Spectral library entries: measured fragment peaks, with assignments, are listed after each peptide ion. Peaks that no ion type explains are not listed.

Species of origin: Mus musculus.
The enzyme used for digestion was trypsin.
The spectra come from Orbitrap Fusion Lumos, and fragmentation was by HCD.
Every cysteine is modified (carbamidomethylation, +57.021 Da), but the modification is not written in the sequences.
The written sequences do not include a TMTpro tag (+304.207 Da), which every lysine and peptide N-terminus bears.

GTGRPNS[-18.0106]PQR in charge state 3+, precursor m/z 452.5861
mz: 977.486, int: 9 [y9-NH3] / mz: 876.443, int: 10 [y8-NH3] / mz: 680.346, int: 100 [y6] / mz: 663.322, int: 13 [y6-NH3]
mz: 662.342, int: 7 [y6-H2O] / mz: 659.380, int: 21 [b4-NH3] / mz: 583.294, int: 32 [y5] / mz: 566.268, int: 10 [y5-NH3]
mz: 520.304, int: 14 [b3] / mz: 506.238, int: 6 [int PNS[-18.0106]PQ] / mz: 478.766, int: 20 [b7(2+)] / mz: 469.251, int: 24 [y4]
mz: 463.284, int: 15 [b2] / mz: 444.254, int: 22 [b6(2+)] / mz: 410.216, int: 8 [y7-NH3(2+)] / mz: 400.230, int: 23 [y3]
mz: 362.235, int: 16 [b1] / mz: 338.706, int: 24 [b4(2+)] / mz: 295.140, int: 17 [int S[-18.0106]PQ] / mz: 226.119, int: 8 [int PQ]
mz: 175.119, int: 89 [y1] / mz: 158.092, int: 21 [y1-NH3] / mz: 112.087, int: 19 [R-NH3 immonium]
Conf.: probable, 90%

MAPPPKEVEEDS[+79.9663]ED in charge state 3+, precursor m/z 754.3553
mz: 853.509, int: 7 [int PPPKE] / mz: 794.454, int: 13 [b9(2+)] / mz: 758.472, int: 5 [int PKEV] / mz: 756.456, int: 7 [int PPKE]
mz: 729.933, int: 16 [b8(2+)] / mz: 680.399, int: 36 [b7(2+)] / mz: 659.403, int: 8 [int PKE] / mz: 615.879, int: 13 [b6(2+)]
mz: 604.344, int: 6 [b3] / mz: 507.291, int: 100 [b2] / mz: 447.135, int: 15 [y4-H3PO4] / mz: 436.254, int: 40 [b1]
mz: 408.260, int: 10 [a1] / mz: 332.108, int: 9 [y3-H3PO4] / mz: 305.214, int: 29 [intact tag] / mz: 245.077, int: 12 [y2-H2O]
Conf.: confident, 99%

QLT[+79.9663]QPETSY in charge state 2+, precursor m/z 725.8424
mz: 983.546, int: 10 [b6-H3PO4] / mz: 757.452, int: 100 [b4-H3PO4] / mz: 629.394, int: 55 [b3-H3PO4] / mz: 596.256, int: 9 [y5]
mz: 578.245, int: 8 [y5-H2O] / mz: 546.357, int: 28 [b2] / mz: 518.362, int: 7 [a2] / mz: 433.273, int: 52 [b1]
mz: 405.278, int: 6 [a1] / mz: 370.161, int: 6 [y3] / mz: 328.150, int: 20 [int PET] / mz: 310.139, int: 19 [int PET-H2O]
mz: 305.214, int: 18 [intact tag] / mz: 269.113, int: 20 [y2] / mz: 182.081, int: 21 [y1] / mz: 136.076, int: 10 [Y immonium]
Conf.: confident, 99%

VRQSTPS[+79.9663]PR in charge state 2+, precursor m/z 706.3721
mz: 1042.596, int: 14 [b7-H3PO4] / mz: 973.575, int: 2 [b6] / mz: 688.431, int: 2 [b3] / mz: 657.384, int: 100 [prec-H3PO4(2+)]
mz: 341.193, int: 4 [y3-H3PO4] / mz: 305.214, int: 7 [intact tag] / mz: 272.172, int: 64 [y2] / mz: 255.145, int: 5 [y2-NH3]
mz: 254.161, int: 3 [y2-H2O] / mz: 175.119, int: 12 [y1]
Conf.: confident, 98%

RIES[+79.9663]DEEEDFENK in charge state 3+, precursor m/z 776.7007
mz: 1389.643, int: 30 [b9-H3PO4] / mz: 956.500, int: 14 [y5] / mz: 887.487, int: 22 [b5-H3PO4] / mz: 841.471, int: 28 [y4]
mz: 744.316, int: 16 [b9(2+)] / mz: 744.041, int: 29 [prec-H3PO4(3+)] / mz: 695.325, int: 79 [b9-H3PO4(2+)] / mz: 694.405, int: 28 [y3]
mz: 676.393, int: 14 [y3-H2O] / mz: 637.812, int: 27 [b8-H3PO4(2+)] / mz: 573.292, int: 29 [b7-H3PO4(2+)] / mz: 565.362, int: 58 [y2]
mz: 508.771, int: 16 [b6-H3PO4(2+)] / mz: 461.314, int: 17 [b1] / mz: 451.320, int: 100 [y1] / mz: 444.248, int: 78 [b5-H3PO4(2+)]
mz: 386.735, int: 30 [b4-H3PO4(2+)] / mz: 305.214, int: 76 [intact tag] / mz: 231.161, int: 23 [b1(2+)] / mz: 120.081, int: 36 [F immonium]
Conf.: confident, 99%